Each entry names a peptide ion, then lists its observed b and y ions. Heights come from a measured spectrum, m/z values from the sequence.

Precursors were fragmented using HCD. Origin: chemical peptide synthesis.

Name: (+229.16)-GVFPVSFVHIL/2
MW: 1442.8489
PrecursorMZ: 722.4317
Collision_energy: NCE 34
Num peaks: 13
245.186 11 y2
287.192 8 b1
382.245 90 y3
386.260 30 b2
481.313 6 y4
533.328 87 b3
600.342 64 b9(2+)
630.381 6 b4
656.884 6 b10(2+)
729.450 36 b5
816.482 56 b6
963.550 79 b7
1062.619 100 b8

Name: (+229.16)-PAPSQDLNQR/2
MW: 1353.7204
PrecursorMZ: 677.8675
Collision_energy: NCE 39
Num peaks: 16
175.119 31 y1
303.178 14 y2
327.223 6 b1
398.260 86 b2
417.220 6 y3
479.241 6 y8(2+)
530.305 100 y4
582.345 9 b4
645.331 17 y5
710.403 9 b5
825.430 69 b6
860.422 6 y7
938.514 11 b7
957.475 46 y8
1028.512 11 y9
1052.557 9 b8

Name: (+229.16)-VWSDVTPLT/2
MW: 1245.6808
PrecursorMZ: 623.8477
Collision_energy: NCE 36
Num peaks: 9
120.066 2 y1
233.150 6 y2
329.239 18 b1
330.202 18 y3
515.318 9 b2
602.350 7 b3
717.377 100 b4
816.445 43 b5
917.493 44 b6

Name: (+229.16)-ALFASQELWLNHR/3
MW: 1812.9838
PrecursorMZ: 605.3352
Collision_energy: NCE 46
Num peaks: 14
175.119 40 y1
301.207 60 b1
312.178 13 y2
414.291 100 b2
426.221 19 y3
539.305 27 y4
561.360 100 b3
632.397 50 b4
719.429 17 b5
725.384 25 y5
838.468 11 y6
847.488 8 b6
967.511 4 y7
976.530 6 b7

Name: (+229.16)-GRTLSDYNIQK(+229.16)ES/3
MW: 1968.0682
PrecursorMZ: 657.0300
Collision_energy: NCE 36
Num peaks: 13
430.245 100 b6(2+)
511.777 9 b7(2+)
568.799 38 b8(2+)
592.350 24 y3
625.341 12 b9(2+)
689.370 9 b10(2+)
720.409 24 y4
833.493 12 y5
859.484 9 b6
947.536 6 y6
1022.547 3 b7
1110.599 18 y7
1136.590 9 b8

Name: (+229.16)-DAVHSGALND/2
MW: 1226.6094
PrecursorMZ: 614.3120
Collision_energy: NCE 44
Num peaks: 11
248.088 8 y2
345.197 18 b1
370.200 44 b5(2+)
398.711 84 b6(2+)
416.234 59 b2
434.230 27 b7(2+)
515.303 100 b3
652.362 6 b4
739.394 2 b5
796.415 3 b6
867.452 1 b7

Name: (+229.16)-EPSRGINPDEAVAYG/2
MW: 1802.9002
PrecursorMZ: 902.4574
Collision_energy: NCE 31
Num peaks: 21
239.103 13 y2
310.140 3 y3
359.213 21 b1
492.277 6 b7(2+)
540.804 2 b8(2+)
598.317 50 b9(2+)
662.838 35 b10(2+)
698.357 77 b11(2+)
699.399 3 b4
747.891 91 b12(2+)
783.410 100 b13(2+)
821.368 1 y8
864.941 23 b14(2+)
869.504 2 b6
983.547 5 b7
1195.627 3 b9
1324.669 3 b10
1395.707 4 b11
1445.702 7 y14
1494.775 3 b12
1565.812 3 b13

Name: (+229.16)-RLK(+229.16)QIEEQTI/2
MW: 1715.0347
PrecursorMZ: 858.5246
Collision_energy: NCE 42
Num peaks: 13
132.102 18 y1
233.150 29 y2
386.271 48 b1
499.355 14 b2
549.382 27 b5(2+)
613.903 95 b6(2+)
678.424 100 b7(2+)
742.453 46 b8(2+)
792.977 10 b9(2+)
856.613 5 b3
984.672 10 b4
1226.798 15 b6
1355.841 13 b7

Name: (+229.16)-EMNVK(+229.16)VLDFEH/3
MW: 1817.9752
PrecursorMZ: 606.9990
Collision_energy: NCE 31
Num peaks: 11
156.077 79 y1
285.119 7 y2
432.188 11 y3
530.815 18 b5(2+)
547.215 7 y4
580.349 18 b6(2+)
604.296 4 b3
636.891 14 b7(2+)
694.405 82 b8(2+)
767.939 29 b9(2+)
832.460 100 b10(2+)

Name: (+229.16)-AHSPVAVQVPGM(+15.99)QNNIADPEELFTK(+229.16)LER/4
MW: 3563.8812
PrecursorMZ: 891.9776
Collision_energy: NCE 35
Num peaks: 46
175.119 9 y1
263.153 5 b3(2+)
301.207 5 b1
304.162 2 y2
311.679 7 b4(2+)
361.213 52 b5(2+)
396.732 100 b6(2+)
417.246 3 y3
438.266 14 b2
446.266 30 b7(2+)
510.295 30 b8(2+)
511.813 1 y6(2+)
525.298 38 b3
559.830 6 b9(2+)
568.355 3 y7(2+)
622.351 1 b4
632.877 4 y8(2+)
721.419 17 b5
745.924 90 y10(2+)
774.503 3 y4
792.457 32 b6
803.438 7 y11(2+)
816.419 8 y19(3+)
838.956 19 y12(2+)
849.442 1 y20(3+)
875.551 4 y5
891.525 46 b7
895.498 7 y13(2+)
952.520 7 y14(2+)
1009.541 6 y15(2+)
1019.584 31 b8
1022.620 6 y6
1073.571 3 y16(2+)
1118.652 18 b9
1135.704 5 y7
1175.599 2 y18(2+)
1224.125 12 y19(2+)
1264.746 5 y8
1273.660 1 y20(2+)
1393.789 2 y9
1490.842 59 y10
1520.802 1 y25(2+)
1605.869 7 y11
1676.906 10 y12
1789.990 2 y13
1904.033 1 y14

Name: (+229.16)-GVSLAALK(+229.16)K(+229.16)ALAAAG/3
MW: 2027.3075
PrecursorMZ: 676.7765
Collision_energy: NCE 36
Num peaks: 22
147.076 17 y2
218.114 17 y3
287.192 67 b1
386.260 92 b2
473.292 58 b3
586.376 67 b4
594.397 33 y8(2+)
599.900 92 b8(2+)
650.939 42 y9(2+)
657.413 100 b5
686.458 75 y10(2+)
721.977 42 y11(2+)
728.450 67 b6
778.519 58 y12(2+)
814.047 50 b10(2+)
822.035 75 y13(2+)
830.530 50 y7
841.534 25 b7
870.589 25 b11(2+)
871.569 25 y14(2+)
1187.788 17 y8
1300.872 17 y9

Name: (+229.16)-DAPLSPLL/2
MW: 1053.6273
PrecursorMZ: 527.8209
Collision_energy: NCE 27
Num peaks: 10
132.102 3 y1
245.186 5 y2
342.239 51 y3
345.197 2 b1
416.234 7 b2
429.271 6 y4
513.287 1 b3
626.371 19 b4
713.403 100 b5
923.540 9 b7